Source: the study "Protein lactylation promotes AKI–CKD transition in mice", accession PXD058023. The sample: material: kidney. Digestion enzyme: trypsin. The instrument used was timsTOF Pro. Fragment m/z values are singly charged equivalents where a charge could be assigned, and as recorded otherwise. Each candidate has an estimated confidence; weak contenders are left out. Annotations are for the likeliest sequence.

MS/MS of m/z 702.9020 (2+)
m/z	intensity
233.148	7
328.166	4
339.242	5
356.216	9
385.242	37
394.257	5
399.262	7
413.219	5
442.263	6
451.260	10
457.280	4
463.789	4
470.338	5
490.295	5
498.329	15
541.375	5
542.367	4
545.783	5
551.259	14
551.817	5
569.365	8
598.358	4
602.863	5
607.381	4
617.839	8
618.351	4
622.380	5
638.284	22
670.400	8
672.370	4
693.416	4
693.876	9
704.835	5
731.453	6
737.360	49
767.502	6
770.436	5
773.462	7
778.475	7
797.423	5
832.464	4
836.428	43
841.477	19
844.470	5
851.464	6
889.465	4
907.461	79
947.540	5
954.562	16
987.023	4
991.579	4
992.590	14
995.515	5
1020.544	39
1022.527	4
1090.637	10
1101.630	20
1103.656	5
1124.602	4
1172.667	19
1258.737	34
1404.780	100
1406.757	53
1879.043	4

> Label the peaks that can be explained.
parent = 1404.780; y8 = 907.461; y6 = 737.360; y7 = 836.428; y9 = 1020.544; b3 = 385.242; y5 = 638.284; b4 = 498.329; y4 = 551.259; y10^2 = 617.839; b5 = 569.365; int(K[hydroxyisobutyryl]LA) = 399.262; b7 = 767.502; y8-H2O = 889.465

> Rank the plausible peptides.
* GLK[hydroxyisobutyryl]LAVVSNFDR (high, 90%)